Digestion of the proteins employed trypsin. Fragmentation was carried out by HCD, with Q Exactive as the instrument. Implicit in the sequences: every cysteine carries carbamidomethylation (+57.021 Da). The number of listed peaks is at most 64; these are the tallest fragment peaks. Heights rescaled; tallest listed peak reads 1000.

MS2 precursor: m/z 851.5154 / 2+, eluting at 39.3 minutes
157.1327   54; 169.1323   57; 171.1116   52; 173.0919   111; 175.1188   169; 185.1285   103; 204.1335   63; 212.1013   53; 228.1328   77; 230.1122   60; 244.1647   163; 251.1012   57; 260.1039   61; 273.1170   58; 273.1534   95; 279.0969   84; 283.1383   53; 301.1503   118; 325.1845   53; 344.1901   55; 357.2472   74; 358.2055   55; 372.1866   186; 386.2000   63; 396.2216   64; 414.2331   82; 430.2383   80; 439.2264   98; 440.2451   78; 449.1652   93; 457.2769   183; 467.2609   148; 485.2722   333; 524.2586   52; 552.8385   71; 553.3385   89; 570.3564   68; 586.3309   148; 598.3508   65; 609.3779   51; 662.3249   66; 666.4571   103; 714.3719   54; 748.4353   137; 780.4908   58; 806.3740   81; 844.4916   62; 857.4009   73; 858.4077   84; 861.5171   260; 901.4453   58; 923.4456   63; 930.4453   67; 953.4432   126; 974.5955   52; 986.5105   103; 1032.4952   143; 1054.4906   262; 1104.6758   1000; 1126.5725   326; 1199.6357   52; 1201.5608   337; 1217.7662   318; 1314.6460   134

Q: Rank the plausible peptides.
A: IASGGVLPNINPVLLPK
How sure: high
Next best: none in contention

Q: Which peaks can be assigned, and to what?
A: y2 +PK (244.16), y3 +L (357.25), y6 +PVL (666.46), y7 +N (780.49), y10 +PNI (1104.68), y10^2 (552.84), y11 +L (1217.77), y11^2 (609.38), b2 +IA (185.13), b5 +SGG (386.20), b6 +V (485.27), b7 +L (598.35), b6-H2O (467.26), a2 (157.13), a5 (358.21), a6 (457.28), a7 (570.36), ASGG internal (273.12), SGGV internal (301.15), LPN internal (325.18), PNIN internal (439.23), y10^2 M+1 (553.34)